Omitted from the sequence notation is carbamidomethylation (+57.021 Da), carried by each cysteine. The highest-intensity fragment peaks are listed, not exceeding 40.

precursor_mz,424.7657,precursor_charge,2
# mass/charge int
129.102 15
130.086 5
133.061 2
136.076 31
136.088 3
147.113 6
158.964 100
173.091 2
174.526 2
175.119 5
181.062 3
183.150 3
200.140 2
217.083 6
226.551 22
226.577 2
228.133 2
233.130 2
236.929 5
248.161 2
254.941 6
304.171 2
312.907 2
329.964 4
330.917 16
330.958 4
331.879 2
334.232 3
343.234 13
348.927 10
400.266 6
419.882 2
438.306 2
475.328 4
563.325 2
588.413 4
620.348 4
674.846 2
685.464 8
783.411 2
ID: YPLKVTK
How sure: confident, 98%
Other possibilities: nothing close
PTMs: none; Formula: C41H69N9O10; Calculated monoisotopic mass: 847.5167 Da; Precursor error: +0.1 ppm; Bonds covered: 5 of 6; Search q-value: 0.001; Measured neutral mass: 847.517 Da
Peak assignments: y1 at 147.113; y2 at 248.161; y4 at 475.328; y5 at 588.413; y6 at 685.464; y6 2+ at 343.234; y1-H2O at 129.102; y1-NH3 at 130.086; y6-H2O 2+ at 334.232; a2 at 233.130; internal-PLKV at 438.306; immonium Y at 136.076

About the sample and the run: The sample originates from Fomitopsis pinicola. Protein cleavage by trypsin. The experiment used Orbitrap Exploris 480 as its mass spectrometer.